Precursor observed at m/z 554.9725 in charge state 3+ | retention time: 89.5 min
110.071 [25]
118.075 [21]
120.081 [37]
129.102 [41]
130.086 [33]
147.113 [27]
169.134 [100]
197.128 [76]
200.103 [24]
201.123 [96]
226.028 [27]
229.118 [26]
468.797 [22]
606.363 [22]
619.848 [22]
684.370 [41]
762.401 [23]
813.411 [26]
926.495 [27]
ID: VEPVAQLLEHLSAEK (confidence 90%)
PTMs: none; Elemental formula: C74H123N19O24; Calculated monoisotopic mass: 1661.8988 Da; Explained intensity: 76%; Bond coverage: 5 of 14; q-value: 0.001; From protein: MI domain-containing protein (LOC101265205, A0A3Q7J3U5); Observed mass: 1661.896 Da
Peak labels: 147.113: y1 | 684.370: y6 | 813.411: y7 | 926.495: y8 | 229.118: b2 | 129.102: y1-H2O | 130.086: y1-NH3 | 201.123: a2 | 169.134: internal PV-CO | 197.128: internal PV | 200.103: internal AQ | 110.071: imm. H

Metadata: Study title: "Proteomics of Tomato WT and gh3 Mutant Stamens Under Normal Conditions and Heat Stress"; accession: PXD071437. Origin (species): Solanum lycopersicum. Sample details: strain: Micro-Tom; material: stamens from 10 mm floral buds. Digestion of the proteins employed trypsin. Instrument of acquisition: Q Exactive.